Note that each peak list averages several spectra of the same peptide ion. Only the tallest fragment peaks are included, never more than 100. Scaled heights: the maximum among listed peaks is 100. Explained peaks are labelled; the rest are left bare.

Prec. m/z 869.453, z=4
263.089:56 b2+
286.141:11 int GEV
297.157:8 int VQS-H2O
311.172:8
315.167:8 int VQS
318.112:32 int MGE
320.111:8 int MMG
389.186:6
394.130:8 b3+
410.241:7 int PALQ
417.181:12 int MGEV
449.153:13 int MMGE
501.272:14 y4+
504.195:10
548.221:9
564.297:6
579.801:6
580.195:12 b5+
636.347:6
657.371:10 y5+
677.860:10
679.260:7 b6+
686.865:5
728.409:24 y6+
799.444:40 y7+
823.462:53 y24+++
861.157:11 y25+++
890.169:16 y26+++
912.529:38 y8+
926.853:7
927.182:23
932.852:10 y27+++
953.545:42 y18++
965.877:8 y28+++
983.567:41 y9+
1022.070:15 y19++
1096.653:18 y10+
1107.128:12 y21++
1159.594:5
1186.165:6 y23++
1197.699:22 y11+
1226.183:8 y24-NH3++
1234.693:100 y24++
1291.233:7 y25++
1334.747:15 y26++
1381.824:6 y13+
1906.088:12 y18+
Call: MMMGEVQSLPSAGLHPALQDALTLALAARPQEK
How sure: 0.99
Mods: none
Chemical formula: C150H252N42O46S3
Calculated mass: 3473.7833 Da
Bonds covered: 20 of 32
From protein: N-acetylneuraminate anomerase NanQ (nanQ, P45424)
Residues: 1-33
Species: Escherichia coli
Order taken from the database: G4-E5, S11-A12, G13-L14, P16-D20, A21-L22, P30-K33

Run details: Sample organism: Escherichia coli. Precursor fragmentation: HCD.